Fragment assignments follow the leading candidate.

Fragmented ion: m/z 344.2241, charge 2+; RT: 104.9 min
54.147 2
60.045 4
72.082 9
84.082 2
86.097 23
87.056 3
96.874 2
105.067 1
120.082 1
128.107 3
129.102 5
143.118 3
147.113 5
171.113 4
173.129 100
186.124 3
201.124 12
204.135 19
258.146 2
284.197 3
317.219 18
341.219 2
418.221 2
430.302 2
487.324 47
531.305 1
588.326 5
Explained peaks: y1 +K (147.113), y2 +G (204.135), y3 +L (317.219), y4 +I (430.302), y5 +G (487.324), b2 +SI (201.124), b3 +G (258.146), y1-18 (129.102), y2-18 (186.124), a1 (60.045), a2 (173.129), int IG-28 (143.118), int IG (171.113), int IGI (284.197), int GILG (341.219), imm(K-17) (84.082), imm(L/I) (86.097)
Peptide call: SIGILGK [99%]
Formula: C31H58N8O9 | Monoisotopic mass: 686.4327 Da | Cleavages seen: 5 of 6 | Precursor neutral mass: 686.434 Da | Stretches of unproven order: S1-I2

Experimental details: Proteins were cut into peptides with trypsin. Mass spectrometer: Q Exactive. Fragmentation method: HCD.